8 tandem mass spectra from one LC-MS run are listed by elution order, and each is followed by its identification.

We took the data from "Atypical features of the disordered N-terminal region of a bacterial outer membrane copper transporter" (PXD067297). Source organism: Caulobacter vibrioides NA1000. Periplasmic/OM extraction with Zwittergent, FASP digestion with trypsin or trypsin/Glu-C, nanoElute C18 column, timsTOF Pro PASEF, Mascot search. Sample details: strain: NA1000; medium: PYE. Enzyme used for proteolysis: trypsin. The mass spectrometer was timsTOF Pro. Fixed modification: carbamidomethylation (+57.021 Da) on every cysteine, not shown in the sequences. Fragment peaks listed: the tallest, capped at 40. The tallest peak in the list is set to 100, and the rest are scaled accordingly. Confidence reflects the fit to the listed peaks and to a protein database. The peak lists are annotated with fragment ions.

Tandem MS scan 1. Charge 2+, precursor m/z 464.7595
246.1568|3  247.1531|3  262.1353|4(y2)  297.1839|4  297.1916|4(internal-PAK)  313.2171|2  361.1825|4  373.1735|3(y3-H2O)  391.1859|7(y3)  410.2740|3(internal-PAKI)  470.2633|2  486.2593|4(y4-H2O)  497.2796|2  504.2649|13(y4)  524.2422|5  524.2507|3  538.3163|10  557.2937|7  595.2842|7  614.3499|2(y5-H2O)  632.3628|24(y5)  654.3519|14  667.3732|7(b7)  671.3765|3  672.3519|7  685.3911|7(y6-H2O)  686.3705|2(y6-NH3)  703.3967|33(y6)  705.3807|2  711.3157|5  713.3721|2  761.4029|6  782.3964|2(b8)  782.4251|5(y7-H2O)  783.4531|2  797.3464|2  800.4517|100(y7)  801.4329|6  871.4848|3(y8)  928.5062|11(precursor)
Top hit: GAPAKIEDK
Match probability: 99%
Mass error: +2.0 ppm
Share of listed intensity explained: 70%
Taxon: Caulobacter vibrioides

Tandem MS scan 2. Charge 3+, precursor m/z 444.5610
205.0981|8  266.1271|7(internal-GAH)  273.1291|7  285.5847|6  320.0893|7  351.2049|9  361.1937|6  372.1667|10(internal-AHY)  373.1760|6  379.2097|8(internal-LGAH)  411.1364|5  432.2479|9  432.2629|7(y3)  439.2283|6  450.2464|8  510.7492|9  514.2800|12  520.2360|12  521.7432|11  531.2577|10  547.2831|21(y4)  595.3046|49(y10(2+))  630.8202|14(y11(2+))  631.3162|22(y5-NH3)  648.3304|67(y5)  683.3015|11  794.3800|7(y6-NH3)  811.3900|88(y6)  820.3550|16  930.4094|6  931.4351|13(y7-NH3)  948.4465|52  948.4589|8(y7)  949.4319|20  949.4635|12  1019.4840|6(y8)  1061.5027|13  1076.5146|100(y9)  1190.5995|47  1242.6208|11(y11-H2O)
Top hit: AALGAHYTDREK
Match probability: 99%
Mass error: -1.3 ppm
Share of listed intensity explained: 59%
Taxon: Caulobacter vibrioides

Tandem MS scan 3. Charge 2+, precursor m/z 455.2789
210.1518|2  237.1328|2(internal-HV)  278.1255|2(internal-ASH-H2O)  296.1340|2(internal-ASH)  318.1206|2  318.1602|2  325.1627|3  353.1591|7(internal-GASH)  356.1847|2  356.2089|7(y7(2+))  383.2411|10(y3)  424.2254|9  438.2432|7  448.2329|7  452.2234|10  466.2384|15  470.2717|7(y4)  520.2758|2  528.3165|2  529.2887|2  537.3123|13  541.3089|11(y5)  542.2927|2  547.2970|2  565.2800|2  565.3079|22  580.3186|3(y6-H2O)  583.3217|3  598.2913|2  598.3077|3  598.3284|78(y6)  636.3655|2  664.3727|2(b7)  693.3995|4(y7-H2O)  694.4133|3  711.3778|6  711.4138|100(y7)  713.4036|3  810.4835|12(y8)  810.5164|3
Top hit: VVLGASHVK
Match probability: 99%
Mass error: -1.2 ppm
Share of listed intensity explained: 65%
Taxon: Caulobacter vibrioides

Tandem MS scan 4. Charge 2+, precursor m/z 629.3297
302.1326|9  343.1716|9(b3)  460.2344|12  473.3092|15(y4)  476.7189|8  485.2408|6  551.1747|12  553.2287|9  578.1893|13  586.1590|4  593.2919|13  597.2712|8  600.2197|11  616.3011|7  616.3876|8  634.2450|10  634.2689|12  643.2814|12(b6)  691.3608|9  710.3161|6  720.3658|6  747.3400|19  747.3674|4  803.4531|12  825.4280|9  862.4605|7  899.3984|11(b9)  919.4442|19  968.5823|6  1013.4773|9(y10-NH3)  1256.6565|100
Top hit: ARDDANAANVLK
Match probability: 90%
Mass error: -2.0 ppm
Share of listed intensity explained: 14%
Taxon: Caulobacter vibrioides

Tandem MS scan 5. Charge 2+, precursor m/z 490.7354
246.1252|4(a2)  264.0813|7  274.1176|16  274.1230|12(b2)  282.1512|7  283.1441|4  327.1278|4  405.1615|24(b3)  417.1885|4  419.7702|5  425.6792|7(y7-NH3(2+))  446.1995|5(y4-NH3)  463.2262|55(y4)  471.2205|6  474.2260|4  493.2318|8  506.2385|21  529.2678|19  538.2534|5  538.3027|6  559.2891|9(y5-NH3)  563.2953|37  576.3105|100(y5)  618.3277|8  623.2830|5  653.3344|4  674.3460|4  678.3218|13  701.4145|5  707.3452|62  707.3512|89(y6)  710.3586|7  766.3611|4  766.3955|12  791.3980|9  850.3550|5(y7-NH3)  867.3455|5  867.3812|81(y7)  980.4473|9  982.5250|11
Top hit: ICMISNSR
Match probability: 99%
Mass error: -1.7 ppm
Share of listed intensity explained: 56%
Taxon: Caulobacter vibrioides

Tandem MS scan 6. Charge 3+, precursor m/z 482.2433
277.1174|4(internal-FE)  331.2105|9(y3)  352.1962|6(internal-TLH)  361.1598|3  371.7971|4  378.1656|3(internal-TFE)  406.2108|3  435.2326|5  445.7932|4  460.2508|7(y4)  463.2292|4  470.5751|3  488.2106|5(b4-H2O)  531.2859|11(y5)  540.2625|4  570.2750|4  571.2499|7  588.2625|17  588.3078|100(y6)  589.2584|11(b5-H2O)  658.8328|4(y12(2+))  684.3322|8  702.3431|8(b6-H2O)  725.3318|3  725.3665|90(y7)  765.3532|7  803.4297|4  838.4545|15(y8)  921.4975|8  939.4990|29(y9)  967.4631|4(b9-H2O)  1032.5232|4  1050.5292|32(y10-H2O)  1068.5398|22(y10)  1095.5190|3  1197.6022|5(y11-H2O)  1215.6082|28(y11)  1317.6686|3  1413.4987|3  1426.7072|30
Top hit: QTFETLHGAEGVR
Match probability: 99%
Mass error: -1.8 ppm
Share of listed intensity explained: 75%
Taxon: Caulobacter vibrioides

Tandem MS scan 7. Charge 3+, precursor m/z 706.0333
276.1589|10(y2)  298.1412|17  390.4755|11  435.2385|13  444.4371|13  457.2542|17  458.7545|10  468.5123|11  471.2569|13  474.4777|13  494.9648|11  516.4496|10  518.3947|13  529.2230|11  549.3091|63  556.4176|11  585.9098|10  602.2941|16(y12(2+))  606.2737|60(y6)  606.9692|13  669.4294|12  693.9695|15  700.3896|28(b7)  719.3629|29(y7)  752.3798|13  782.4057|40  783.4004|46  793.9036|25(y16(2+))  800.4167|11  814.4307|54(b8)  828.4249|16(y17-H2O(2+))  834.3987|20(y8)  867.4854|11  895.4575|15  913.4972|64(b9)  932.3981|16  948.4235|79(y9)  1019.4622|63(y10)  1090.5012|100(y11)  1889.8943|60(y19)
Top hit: IISESGLNVIAANDLSDGAEK
Match probability: 99%
Mass error: +4.0 ppm
Share of listed intensity explained: 59%
Taxon: Caulobacter vibrioides

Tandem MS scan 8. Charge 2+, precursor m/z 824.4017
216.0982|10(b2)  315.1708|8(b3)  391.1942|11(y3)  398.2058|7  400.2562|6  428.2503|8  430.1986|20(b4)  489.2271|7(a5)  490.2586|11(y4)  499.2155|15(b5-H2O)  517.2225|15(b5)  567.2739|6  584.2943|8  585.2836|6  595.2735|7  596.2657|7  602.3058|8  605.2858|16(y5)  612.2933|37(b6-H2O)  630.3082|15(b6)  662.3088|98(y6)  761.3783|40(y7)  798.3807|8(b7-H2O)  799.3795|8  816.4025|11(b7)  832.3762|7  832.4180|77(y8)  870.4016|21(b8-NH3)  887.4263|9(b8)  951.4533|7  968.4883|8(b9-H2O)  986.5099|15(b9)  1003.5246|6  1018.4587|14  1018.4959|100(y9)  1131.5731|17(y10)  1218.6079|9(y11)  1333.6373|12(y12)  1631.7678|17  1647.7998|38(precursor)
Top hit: TNVDSIWAVGDVTDR
Match probability: 99%
Mass error: -0.7 ppm
Share of listed intensity explained: 83%
Taxon: Caulobacter vibrioides